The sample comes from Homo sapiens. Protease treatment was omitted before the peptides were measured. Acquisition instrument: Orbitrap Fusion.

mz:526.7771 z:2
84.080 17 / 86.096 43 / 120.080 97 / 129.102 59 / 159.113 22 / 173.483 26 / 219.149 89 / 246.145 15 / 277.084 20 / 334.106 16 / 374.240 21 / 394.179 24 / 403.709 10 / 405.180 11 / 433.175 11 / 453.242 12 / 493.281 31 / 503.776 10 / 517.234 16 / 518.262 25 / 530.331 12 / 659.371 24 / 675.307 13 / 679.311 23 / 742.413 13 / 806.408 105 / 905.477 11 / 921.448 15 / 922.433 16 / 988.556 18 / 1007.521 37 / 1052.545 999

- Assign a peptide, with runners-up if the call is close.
  FVM(ox)EGVKNL
How sure: confident, 99%

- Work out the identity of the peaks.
  246.145 is y2+ | 374.240 is y3+ | 530.331 is y5+ | 659.371 is y6+ | 806.408 is y7+ | 403.709 is y7++ | 905.477 is y8+ | 453.242 is y8++ | 394.179 is b3+ | 679.311 is b6+ | 921.448 is b8+ | 742.413 is y7-CH4SO+ | 219.149 is a2+ | 518.262 is parent-NH3++ | 1052.545 is parent+ | 334.106 is M(ox)EG internal | 433.175 is VM(ox)EG internal | 84.080 is K-NH3 immonium | 86.096 is L/I immonium | 120.080 is F immonium

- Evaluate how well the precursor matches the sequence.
  Calculation gives m/z 526.7759, hence an error of +2.3 ppm.

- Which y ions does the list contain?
  y2, y3, y5, y6, y7 and y8.

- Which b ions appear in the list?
  b3, b6 and b8.